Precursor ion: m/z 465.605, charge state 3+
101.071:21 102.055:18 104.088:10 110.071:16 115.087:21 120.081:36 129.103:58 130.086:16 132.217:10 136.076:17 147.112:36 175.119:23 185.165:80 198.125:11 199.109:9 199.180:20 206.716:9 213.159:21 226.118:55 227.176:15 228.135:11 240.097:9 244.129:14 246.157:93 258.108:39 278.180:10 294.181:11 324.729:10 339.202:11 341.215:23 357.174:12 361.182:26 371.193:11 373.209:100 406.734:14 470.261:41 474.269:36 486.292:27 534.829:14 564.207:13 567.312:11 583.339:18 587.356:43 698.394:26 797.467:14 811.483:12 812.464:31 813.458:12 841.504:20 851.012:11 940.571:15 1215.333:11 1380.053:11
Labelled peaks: 175.12 -> y(1), 246.16 -> y(2), 361.18 -> y(3), 474.27 -> y(4), 587.36 -> y(5), 294.18 -> y(5)++, 812.46 -> y(7), 406.73 -> y(7)++, 213.16 -> b(2), 341.22 -> b(3), 470.26 -> b(4), 583.34 -> b(5), 698.39 -> y(6)-NH3, 185.17 -> a(2), 339.20 -> internal IPQ, 357.17 -> internal VQE, 371.19 -> internal QEI, 567.31 -> internal PQLLD, 101.07 -> imm. Q, 102.06 -> imm. E
Sequence: IVQEIPQLLDAR (confidence 99%)
Molecular formula: C62H107N17O19
Share of listed intensity explained: 45%
Neutral mass: 1393.793 Da
Order taken from the database: I1-V2, P6-Q7
Likely interfering peptide: VLDKVELLLPEK [z=3] - 147.11 -> y(1), 373.21 -> y(3), 486.29 -> y(4), 841.50 -> y(7), 940.57 -> y(8)

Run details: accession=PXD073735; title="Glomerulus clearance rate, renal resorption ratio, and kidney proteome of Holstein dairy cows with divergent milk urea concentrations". Sampled organism(s): Bos taurus. Sample details: strain: German Holstein; material: kidney cortex and medulla; medium: total mixed ration, 15% crude protein. Protein cleavage by trypsin. Instrument | Q Exactive HF.